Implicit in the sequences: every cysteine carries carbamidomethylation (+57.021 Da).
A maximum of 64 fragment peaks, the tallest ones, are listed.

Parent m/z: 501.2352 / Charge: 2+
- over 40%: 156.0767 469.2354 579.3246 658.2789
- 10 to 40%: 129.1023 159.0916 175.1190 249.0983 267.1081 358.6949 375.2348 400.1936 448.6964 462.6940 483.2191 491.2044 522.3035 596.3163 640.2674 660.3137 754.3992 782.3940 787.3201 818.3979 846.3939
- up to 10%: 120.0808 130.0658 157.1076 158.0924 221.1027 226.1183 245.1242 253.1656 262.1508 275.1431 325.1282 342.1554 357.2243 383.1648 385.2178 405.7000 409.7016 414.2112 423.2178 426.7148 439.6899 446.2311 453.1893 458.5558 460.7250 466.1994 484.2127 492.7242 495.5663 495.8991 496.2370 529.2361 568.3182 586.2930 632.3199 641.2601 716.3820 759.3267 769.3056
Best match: IRDM(ox)QWH
Confidence: very likely, 90%
Other possibilities: -
Modified residues: oxidation on M4
Calculated mass: 1000.4549 Da
Precursor mass error: +1.0 ppm
Intensity explained: 36%
Backbone bonds with an ion: 3 of 6
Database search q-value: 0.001
Source protein: Beta-crystallin B2 (CRYBB2, P02522)
Precursor neutral mass: 1000.456 Da
Peptide ends: one end was not made by the enzyme
Stretches of unproven order: I1-D3, M4-Q5
Ions assigned: 156.08 y1+, 159.09 imm. W, 253.17 b2-NH3+, 342.16 y2+, 357.22 a3+, 385.22 b3+, 453.19 y3-NH3+, 469.24 prec-CH4SO++, 492.72 prec-NH3++, 596.32 b5-CH4SO+, 632.32 a5+, 660.31 b5+, 782.39 b6-CH4SO+, 818.40 a6+, 846.39 b6+

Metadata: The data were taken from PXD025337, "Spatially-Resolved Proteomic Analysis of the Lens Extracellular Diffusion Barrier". Sample origin: Bos taurus. The study characterises proteins that may form the extracellular diffusion barrier in the bovine lens. Three regions of the lens cortex, defined by dye penetration, were isolated by laser capture microdissection. Soluble and insoluble protein fractions from each region were compared by quantitative proteomics. The sample: material: lens cortex (laser capture microdissected). Digestion protease: trypsin. The measurements used Q Exactive Plus as the mass spectrometer and HCD for fragmentation.